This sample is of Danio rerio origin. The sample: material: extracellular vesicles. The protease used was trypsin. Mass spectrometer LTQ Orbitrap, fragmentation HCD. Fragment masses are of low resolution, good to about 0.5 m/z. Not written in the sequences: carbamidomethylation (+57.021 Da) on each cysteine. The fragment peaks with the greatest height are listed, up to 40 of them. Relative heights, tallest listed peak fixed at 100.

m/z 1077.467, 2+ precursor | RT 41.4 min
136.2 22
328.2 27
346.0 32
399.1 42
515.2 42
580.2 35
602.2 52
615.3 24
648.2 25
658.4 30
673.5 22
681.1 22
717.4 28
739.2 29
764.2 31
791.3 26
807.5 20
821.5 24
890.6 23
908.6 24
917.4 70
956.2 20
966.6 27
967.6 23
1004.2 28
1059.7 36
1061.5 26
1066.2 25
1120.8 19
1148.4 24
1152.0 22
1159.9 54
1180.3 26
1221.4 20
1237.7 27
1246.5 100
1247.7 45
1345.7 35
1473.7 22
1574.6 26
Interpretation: DETAYTQVSNQAEDSPENR
Confidence in the match: 99%
Modified residues: none
Explained intensity: 62%
Bonds covered: 10 of 18
Source protein: Lysosome membrane protein 2a (scarb2a, Q8JGR8)
Observed mass: 2152.919 Da
Stretches of unproven order: D1-T3, A4-Y5, N10-Q11, A12-E13, P16-R19
Ions assigned: 515.2 is y4, 602.2 is y5 +S, 717.4 is y6 +D, 917.4 is y8 +AE, 1159.9 is y10 +NQ, 1246.5 is y11 +S, 1345.7 is y12 +V, 673.5 is y12++, 1473.7 is y13 +Q, 1574.6 is y14 +T, 346.0 is b3 +DET, 580.2 is b5 +AY, 681.1 is b6 +T, 908.6 is b8 +QV, 1237.7 is b11 +SNQ, 328.2 is b3-H2O, 399.1 is b4-H2O, 791.3 is b7-H2O, 890.6 is b8-H2O, 136.2 is immonium Y, 1247.7 is y11 13C